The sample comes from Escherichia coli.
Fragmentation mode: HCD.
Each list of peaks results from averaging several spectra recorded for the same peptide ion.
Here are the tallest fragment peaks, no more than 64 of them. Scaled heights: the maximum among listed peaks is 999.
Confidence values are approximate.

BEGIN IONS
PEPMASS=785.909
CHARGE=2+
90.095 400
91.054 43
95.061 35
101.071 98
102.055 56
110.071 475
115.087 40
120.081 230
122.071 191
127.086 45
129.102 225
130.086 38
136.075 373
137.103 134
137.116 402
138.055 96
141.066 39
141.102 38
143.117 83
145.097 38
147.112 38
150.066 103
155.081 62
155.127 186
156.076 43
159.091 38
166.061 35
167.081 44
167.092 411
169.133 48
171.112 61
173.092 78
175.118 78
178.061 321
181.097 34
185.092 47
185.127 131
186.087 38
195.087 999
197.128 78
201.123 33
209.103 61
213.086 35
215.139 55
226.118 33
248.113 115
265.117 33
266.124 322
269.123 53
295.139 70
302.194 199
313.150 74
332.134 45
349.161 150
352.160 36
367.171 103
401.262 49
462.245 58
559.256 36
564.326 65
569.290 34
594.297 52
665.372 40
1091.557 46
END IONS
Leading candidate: GHATLGGPNTTYVFK(+8), probability 99%
Calculated monoisotopic mass: 1569.8031 Da
Bond coverage: 10 of 14
Protein's organism: Escherichia coli
Order taken from the database: G1-H2, P8-T10
Fragment ions: {"immonium H": 110.07, "immonium F": 120.08, "int. GP-CO": 127.09, "immonium Y": 136.08, "y1-H2O": 137.12, "int. LG-CO": 143.12, "int. AT-CO": 145.10, "int. GP": 155.08, "y1": 155.13, "a2": 167.09, "int. LG": 171.11, "int. AT": 173.09, "b2": 195.09, "int. TL-H2O": 197.13, "int. HA": 209.10, "int. TL": 215.14, "b3-H2O": 248.11, "int. TY": 265.12, "b3": 266.12, "int. GPN": 269.12, "int. PNT-H2O": 295.14, "y2": 302.19, "int. PNT": 313.15, "b4-H2O": 349.16, "b4": 367.17, "y3": 401.26, "b5-H2O": 462.25, "y4": 564.33, "b7": 594.30, "y5": 665.37, "y10": 1091.56}